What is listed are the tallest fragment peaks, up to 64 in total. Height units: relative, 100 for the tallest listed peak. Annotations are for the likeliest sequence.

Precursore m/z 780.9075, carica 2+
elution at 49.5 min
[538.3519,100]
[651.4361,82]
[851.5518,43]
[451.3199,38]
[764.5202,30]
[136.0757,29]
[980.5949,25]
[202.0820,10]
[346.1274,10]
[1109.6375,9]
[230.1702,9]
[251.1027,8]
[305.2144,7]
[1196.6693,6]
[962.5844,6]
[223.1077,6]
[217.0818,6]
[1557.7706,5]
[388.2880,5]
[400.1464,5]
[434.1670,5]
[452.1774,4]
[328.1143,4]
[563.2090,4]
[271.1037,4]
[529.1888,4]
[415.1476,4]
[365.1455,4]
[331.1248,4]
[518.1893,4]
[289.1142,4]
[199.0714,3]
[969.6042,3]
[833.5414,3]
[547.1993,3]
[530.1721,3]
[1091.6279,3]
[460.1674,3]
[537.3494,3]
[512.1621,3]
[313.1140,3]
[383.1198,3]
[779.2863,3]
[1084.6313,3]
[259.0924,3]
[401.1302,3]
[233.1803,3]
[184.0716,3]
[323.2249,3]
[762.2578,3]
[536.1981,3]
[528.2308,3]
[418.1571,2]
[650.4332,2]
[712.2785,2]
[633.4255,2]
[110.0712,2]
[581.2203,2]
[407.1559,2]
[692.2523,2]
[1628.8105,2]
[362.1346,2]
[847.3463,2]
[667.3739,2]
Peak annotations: 451.3199 (y1 +K(+304.21)); 538.3519 (y2 +S); 651.4361 (y3 +L); 764.5202 (y4 +L); 851.5518 (y5 +S); 980.5949 (y6 +E); 1109.6375 (y7 +E); 1196.6693 (y8 +S); 251.1027 (b2 +YS); 365.1455 (b3 +N); 452.1774 (b4 +S); 581.2203 (b5 +E); 633.4255 (y3-H2O); 833.5414 (y5-H2O); 962.5844 (y6-H2O); 1091.6279 (y7-H2O); 434.1670 (b4-H2O); 563.2090 (b5-H2O); 692.2523 (b6-H2O); 779.2863 (b7-H2O); 223.1077 (a2); 184.0716 (internal SN-H2O); 199.0714 (internal SE-H2O); 202.0820 (internal SN); 217.0818 (internal SE); 259.0924 (internal EE); 271.1037 (internal SNS-H2O); 289.1142 (internal SNS); 313.1140 (internal NSE-H2O); 328.1143 (internal SEE-H2O); 331.1248 (internal NSE); 346.1274 (internal SEE); 418.1571 (internal SNSE); 460.1674 (internal NSEE); 136.0757 (immonium Y); 305.2144 (tag ion)
Likeliest peptide: YSNSEESLLSK(+304.21) - 99%
Elemental formula: C61[13C]7H110N14[15N]2O25
Explained intensity: 84%
Bonds covered: 9 of 10
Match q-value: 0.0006
Protein: Phosphatidylinositol 4-kinase alpha (Pi4ka, O08662)

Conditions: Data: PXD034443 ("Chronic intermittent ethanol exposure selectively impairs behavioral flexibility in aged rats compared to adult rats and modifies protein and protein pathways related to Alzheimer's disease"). The sample derives from Rattus norvegicus. Recorded for this sample: material: hippocampus; time: young adult (8 weeks old at start); tmt mix: ethanol gavage and water gavage rats; fraction: 13. The digest was prepared with trypsin. Measurements were performed with Q Exactive HF as the instrument.